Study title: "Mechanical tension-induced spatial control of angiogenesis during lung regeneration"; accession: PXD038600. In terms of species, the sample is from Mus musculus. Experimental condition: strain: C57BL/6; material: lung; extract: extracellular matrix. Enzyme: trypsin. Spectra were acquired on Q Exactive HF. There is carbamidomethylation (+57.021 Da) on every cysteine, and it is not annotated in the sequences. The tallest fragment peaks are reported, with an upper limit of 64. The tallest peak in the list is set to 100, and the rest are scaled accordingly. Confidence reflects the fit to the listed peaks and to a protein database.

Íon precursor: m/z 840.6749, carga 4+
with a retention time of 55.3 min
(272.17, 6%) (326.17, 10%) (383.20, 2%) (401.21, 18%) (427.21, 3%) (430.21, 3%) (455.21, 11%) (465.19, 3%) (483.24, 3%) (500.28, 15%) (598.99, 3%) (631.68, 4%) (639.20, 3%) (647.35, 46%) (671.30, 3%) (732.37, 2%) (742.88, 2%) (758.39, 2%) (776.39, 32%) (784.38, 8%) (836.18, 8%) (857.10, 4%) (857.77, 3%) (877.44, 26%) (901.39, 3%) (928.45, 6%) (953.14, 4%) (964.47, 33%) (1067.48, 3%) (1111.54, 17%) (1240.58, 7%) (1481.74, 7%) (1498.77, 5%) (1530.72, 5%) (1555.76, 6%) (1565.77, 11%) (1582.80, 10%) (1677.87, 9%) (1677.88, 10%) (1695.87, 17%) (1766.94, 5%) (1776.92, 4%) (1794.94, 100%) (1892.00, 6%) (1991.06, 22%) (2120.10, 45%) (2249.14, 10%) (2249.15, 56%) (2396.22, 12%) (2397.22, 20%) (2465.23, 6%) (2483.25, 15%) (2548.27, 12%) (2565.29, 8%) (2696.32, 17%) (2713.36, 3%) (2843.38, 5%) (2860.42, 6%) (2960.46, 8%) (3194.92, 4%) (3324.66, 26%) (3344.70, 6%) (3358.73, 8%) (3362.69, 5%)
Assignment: LTAEQAHFFLHSVTLVPVEEFSTEFVEPR (firm, 99%)
Modified residues: none; Molecular formula: C156H231N37O46; Calculated mass: 3358.6874 Da; Error: -5.0 ppm; Intensity explained: 77%; Cleavages seen: 15 of 28; Order taken from the database: L1-V13, P28-R29
Ion assignments: y2 (272.17) | y3 (401.21) | y4 (500.28) | y5 (647.35) | y6 (776.39) | y7 (877.44) | y8 (964.47) | y9 (1111.54) | y10 (1240.58) | b13 (1481.74) | b14 (1582.80) | b15 (1695.87) | b16 (1794.94) | b16+++ (598.99) | b17 (1892.00) | b18 (1991.06) | b19 (2120.10) | b20 (2249.15) | b21 (2396.22) | b22 (2483.25) | b24 (2713.36) | b25 (2860.42) | y3-H2O (383.20) | b13-H2O++ (732.37) | b15-H2O (1677.87) | b16-H2O (1776.92) | b22-H2O (2465.23) | b24-NH3 (2696.32) | b25-NH3 (2843.38) | a16 (1766.94) | precursor-H2O++++ (836.18) | int(PVE) (326.17) | int(PVEE) (455.21) | int(EFST) (465.19) | b21 isotope (2397.22)